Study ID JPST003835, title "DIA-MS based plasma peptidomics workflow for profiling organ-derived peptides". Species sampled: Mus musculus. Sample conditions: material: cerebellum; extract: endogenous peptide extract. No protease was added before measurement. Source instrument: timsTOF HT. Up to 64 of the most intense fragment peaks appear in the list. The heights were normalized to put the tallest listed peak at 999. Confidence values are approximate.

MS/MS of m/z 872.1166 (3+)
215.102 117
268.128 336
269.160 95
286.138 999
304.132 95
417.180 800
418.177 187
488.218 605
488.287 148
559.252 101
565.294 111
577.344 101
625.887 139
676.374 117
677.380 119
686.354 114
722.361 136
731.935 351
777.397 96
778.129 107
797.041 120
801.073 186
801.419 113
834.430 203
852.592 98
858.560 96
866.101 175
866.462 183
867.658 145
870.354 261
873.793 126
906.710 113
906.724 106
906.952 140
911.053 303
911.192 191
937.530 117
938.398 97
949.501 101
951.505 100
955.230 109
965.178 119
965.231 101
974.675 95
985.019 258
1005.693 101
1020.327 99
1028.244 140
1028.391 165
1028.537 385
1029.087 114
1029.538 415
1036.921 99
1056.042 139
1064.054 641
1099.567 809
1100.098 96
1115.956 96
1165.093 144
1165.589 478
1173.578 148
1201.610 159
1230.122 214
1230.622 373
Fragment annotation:
| m/z | ion |
|---|---|
| 269.160 | y2 |
| 565.294 | y8++ |
| 686.354 | y10++ |
| 949.501 | y15++ |
| 985.019 | y16++ |
| 1028.537 | y17++ |
| 1064.054 | y18++ |
| 1099.567 | y19++ |
| 1165.093 | y20++ |
| 834.430 | y22+++ |
| 215.102 | b2 |
| 286.138 | b3 |
| 417.180 | b4 |
| 488.218 | b5 |
| 559.252 | b6 |
| 1173.578 | b21++ |
| 1230.122 | b22++ |
| 268.128 | b3-H2O |
| 866.101 | parent-H2O+++ |
| 304.132 | internal TAM |
| 1230.622 | b22++ 13C |
Possible sequences:
- [Acetyl]-ATAMAASAAERAVLEEEFRWLLH	highly likely, 90%
Modified residues: acetylation on the N-terminus
Formula: C116H180N32O35S
Calculated mass: 2613.3010 Da
Explained intensity: 51%
Protein: Protein rogdi homolog (Rogdi, Q3TDK6)
Residues: 2-24
Order not fixed by the main ion series: A9-V13, L14-E15, E16-L21